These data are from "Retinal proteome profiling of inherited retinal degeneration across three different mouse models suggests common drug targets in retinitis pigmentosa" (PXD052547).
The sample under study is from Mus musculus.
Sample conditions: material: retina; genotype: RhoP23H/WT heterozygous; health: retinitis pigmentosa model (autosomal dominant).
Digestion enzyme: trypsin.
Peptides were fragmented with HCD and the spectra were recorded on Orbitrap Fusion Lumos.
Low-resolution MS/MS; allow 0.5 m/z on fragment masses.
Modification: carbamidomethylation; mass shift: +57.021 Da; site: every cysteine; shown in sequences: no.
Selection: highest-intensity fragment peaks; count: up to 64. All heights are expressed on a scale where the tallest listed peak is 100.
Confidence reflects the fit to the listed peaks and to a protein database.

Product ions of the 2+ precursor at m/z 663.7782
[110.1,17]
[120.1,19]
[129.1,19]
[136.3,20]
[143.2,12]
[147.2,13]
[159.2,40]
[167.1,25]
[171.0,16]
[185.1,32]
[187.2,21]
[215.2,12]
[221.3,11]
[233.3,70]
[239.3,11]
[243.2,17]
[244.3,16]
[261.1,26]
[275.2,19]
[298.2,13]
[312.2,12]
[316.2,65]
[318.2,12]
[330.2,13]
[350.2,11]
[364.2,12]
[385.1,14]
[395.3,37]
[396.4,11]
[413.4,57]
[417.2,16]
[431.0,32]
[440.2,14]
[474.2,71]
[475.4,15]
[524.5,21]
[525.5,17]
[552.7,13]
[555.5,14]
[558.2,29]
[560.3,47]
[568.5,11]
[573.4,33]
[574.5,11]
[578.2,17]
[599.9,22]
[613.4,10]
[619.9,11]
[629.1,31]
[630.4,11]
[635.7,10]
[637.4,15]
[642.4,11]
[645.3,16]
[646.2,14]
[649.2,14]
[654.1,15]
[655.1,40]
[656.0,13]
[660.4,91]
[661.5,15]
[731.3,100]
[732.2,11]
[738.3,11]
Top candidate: EMSTFASVGTHC
Chance of being right: 99%
Mods: only the fixed ones
Calculated monoisotopic mass: 1325.5380 Da
Intensity explained: 44%
Backbone bonds with an ion: 7 of 11
Protein: Prosaposin receptor GPR37 (Gpr37, Q9QY42)
Organism: Mus musculus
Order not shown by the fragments: E1-M2, S3-F5, H11-C12
Matched peaks:
[110.1,17] [immonium H]
[120.1,19] [immonium F]
[129.1,19] [?]
[136.3,20] [?]
[143.2,12] [?]
[147.2,13] [?]
[159.2,40] [?]
[167.1,25] [?]
[171.0,16] [?]
[185.1,32] [?]
[187.2,21] [?]
[215.2,12] [?]
[221.3,11] [?]
[233.3,70] [a_2]
[239.3,11] [?]
[243.2,17] [b_2-H2O]
[244.3,16] [?]
[261.1,26] [b_2]
[275.2,19] [?]
[298.2,13] [y_2-H2O]
[312.2,12] [?]
[316.2,65] [y_2]
[318.2,12] [?]
[330.2,13] [b_3-H2O]
[350.2,11] [?]
[364.2,12] [?]
[385.1,14] [?]
[395.3,37] [?]
[396.4,11] [?]
[413.4,57] [?]
[417.2,16] [y_3]
[431.0,32] [?]
[440.2,14] [?]
[474.2,71] [y_4]
[475.4,15] [y_4 M+1]
[524.5,21] [?]
[525.5,17] [?]
[552.7,13] [?]
[555.5,14] [?]
[558.2,29] [?]
[560.3,47] [?]
[568.5,11] [?]
[573.4,33] [y_5]
[574.5,11] [y_5 M+1]
[578.2,17] [b_5-H2O]
[599.9,22] [?]
[613.4,10] [?]
[619.9,11] [?]
[629.1,31] [?]
[630.4,11] [?]
[635.7,10] [?]
[637.4,15] [?]
[642.4,11] [?]
[645.3,16] [?]
[646.2,14] [?]
[649.2,14] [?]
[654.1,15] [?]
[655.1,40] [parent-H2O^2]
[656.0,13] [?]
[660.4,91] [y_6]
[661.5,15] [y_6 M+1]
[731.3,100] [y_7]
[732.2,11] [y_7 M+1]
[738.3,11] [?]